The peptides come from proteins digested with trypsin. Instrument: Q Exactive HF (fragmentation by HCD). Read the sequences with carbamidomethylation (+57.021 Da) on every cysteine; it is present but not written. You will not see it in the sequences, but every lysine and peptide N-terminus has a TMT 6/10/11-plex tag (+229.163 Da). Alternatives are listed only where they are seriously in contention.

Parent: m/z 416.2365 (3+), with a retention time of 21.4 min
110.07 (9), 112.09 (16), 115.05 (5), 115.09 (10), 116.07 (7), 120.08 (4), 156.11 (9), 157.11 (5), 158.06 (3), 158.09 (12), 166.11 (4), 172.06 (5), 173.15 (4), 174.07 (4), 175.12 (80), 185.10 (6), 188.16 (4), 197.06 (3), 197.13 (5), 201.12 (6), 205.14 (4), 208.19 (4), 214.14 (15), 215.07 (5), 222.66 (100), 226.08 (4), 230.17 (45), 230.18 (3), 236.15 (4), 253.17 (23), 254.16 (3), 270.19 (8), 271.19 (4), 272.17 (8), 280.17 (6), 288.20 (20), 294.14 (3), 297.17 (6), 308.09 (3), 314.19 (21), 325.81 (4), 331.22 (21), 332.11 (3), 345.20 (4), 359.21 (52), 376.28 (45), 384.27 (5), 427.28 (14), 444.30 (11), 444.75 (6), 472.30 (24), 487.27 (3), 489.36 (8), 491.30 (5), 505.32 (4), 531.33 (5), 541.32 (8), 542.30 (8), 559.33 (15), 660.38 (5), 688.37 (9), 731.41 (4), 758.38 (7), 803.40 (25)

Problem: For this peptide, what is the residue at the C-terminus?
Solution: R (arginine).

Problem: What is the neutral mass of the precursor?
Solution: Subtract 1.00728 from the m/z and multiply the result by 3: 1245.688 Da.

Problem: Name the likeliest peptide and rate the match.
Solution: ELSEDIRR
Chance of being right: 0.99

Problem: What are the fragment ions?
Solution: y3++ 222.66, y1+ 175.12, b1+ 359.21, whole tag 230.17, b5+ 803.40, b2+ 472.30, y2-NH3+ 314.19, y2+ 331.22, Imm-R-NH3 112.09, y3-NH3++ 214.14, b3+ 559.33, y3-NH3+ 427.28, y1-NH3+ 158.09, y3+ 444.30, b4+ 688.37, b3-H2O+ 541.32, int(IR) 270.19, y4-NH3+ 542.30, y6-NH3+ 758.38, y4++ 280.17, y7++ 444.75, int(LS) 201.12, a4+ 660.38, y1-H2O+ 157.11, a3+ 531.33, y2++ 166.11, int(SED) 332.11

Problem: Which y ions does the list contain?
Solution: y1, y2, y3, y4 and y7.

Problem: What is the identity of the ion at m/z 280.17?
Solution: The peak at m/z 280.17 is assigned to y4++, which represents the last 4 residues (DIRR), charge 2+.

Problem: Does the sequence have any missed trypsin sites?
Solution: 1 (after R7).